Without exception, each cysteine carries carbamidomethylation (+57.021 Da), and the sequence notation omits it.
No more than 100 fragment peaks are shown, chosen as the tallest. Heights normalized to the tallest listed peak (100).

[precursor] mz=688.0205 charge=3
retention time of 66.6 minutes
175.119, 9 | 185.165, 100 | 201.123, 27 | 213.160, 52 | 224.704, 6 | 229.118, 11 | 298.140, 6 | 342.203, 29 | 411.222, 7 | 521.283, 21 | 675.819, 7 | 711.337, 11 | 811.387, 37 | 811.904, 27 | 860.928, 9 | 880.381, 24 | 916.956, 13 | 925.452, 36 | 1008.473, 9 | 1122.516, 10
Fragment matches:
- y1, 175.119
- y4, 521.283
- y7, 880.381
- y8, 1008.473
- y9, 1122.516
- y11^2, 675.819
- y12^2, 711.337
- y14^2, 811.387
- y15^2, 860.928
- y16^2, 925.452
- b2, 213.160
- b3, 342.203
- a2, 185.165
- internal-SL, 201.123
- internal-VE, 229.118
Best hit: IVEVSLADLNKDEDQAFR (very strong, 99%)
Molecular formula: C89H144N24O32 | Calculated mass: 2061.0378 Da | Share of listed intensity explained: 87% | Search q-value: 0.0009 | Observed mass: 2061.040 Da

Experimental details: Sample conditions: organism: Medusavirus; material: purified virus particles; extract: whole virion proteins, tryptic digest; genome: AP018495. Enzyme used for proteolysis: trypsin. Instrument used: Q Exactive Plus.